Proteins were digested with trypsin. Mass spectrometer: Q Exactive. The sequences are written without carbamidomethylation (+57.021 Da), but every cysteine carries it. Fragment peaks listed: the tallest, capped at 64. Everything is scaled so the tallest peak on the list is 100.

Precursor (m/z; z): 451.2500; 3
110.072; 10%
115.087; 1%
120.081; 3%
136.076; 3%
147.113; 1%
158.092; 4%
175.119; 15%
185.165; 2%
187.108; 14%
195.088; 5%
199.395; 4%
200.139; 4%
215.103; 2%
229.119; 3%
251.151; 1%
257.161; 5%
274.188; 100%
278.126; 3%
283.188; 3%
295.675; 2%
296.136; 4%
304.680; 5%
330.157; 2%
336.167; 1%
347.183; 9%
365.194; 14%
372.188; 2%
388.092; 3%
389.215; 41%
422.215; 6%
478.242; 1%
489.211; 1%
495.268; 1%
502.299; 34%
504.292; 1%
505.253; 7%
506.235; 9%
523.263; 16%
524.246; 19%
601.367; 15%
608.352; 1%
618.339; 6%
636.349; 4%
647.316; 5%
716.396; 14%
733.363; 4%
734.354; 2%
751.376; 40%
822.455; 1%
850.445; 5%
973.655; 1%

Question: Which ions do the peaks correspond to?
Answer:
m/z 175.12: y1 +R
m/z 274.19: y2 +V
m/z 389.22: y3 +D
m/z 502.30: y4 +L
m/z 601.37: y5 +V
m/z 716.40: y6 +D
m/z 365.19: b3 +NIH
m/z 422.22: b4 +G
m/z 523.26: b5 +T
m/z 636.35: b6 +I
m/z 751.38: b7 +D
m/z 850.45: b8 +V
m/z 158.09: y1-NH3
m/z 257.16: y2-NH3
m/z 372.19: y3-NH3
m/z 347.18: b3-H2O
m/z 505.25: b5-H2O
m/z 506.24: b5-NH3
m/z 618.34: b6-H2O
m/z 733.36: b7-H2O
m/z 734.35: b7-NH3
m/z 200.14: a2
m/z 495.27: a5
m/z 608.35: a6
m/z 187.11: int DV-CO
m/z 195.09: int HG
m/z 215.10: int DV
m/z 229.12: int ID
m/z 251.15: int IH
m/z 278.13: int HGT-H2O
m/z 296.14: int HGT
m/z 110.07: imm(H)

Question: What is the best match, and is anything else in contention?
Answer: NIHGTIDVLDVR
Match confidence: very strong, 99%